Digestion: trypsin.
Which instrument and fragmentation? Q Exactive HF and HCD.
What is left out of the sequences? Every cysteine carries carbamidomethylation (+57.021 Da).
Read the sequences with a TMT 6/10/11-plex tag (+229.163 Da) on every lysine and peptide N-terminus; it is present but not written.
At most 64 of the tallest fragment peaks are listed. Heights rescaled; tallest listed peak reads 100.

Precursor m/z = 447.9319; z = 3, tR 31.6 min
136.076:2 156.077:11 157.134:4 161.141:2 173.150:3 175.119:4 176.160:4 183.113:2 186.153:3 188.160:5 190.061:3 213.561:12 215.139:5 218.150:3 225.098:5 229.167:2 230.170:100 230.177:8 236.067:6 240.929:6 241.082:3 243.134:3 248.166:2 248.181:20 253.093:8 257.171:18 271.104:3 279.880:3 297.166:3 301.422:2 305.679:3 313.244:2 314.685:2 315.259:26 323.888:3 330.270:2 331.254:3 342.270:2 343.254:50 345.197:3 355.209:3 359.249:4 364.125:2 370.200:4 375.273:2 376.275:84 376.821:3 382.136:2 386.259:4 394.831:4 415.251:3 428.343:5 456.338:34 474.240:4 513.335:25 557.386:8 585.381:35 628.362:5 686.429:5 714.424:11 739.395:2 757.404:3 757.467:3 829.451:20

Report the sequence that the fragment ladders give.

Since the precursor at m/z 447.9319 has charge 3+, its neutral mass is 1340.774 Da.

Reading the y ions from the C-terminus, with water plus a proton (19.018) as the start:
y1 376.275: +357.257 = K(+229.16)
y2 513.335: +137.060 = H
y3 628.362: +115.027 = D
y4 757.404: +129.042 = E
Final y -> MH+: 584.38 = residues left unassigned

We read the b series from the N-terminus, starting from a proton (1.007):
b1 343.254: +342.247 = L/I with the terminal +229.16
b2 456.338: +113.084 = L/I
b3 585.381: +129.043 = E
b4 714.424: +129.043 = E
b5 829.451: +115.027 = D
Gap between the last b ion and the whole peptide (MH+, less water): 494.32 = tentatively H + K(+229.16), order unknown

This spectrum was matched to ILEEDHK, which has a computed mass of 1340.771 Da. Note that the steps do not separate L from I.

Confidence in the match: almost certain
Peak assignments: 376.275: y1, 513.335: y2, 257.171: y2++, 628.362: y3, 314.685: y3++, 757.404: y4, 343.254: b1, 456.338: b2, 585.381: b3, 714.424: b4, 829.451: b5, 359.249: y1-NH3, 305.679: y3-H2O++, 739.395: y4-H2O, 370.200: y4-H2O++, 315.259: a1, 428.343: a2, 557.386: a3, 686.429: a4, 215.139: int LE-CO, 225.098: int DH-CO, 243.134: int LE, 253.093: int DH, 364.125: int EDH-H2O, 382.136: int EDH, 230.170: cleaved tag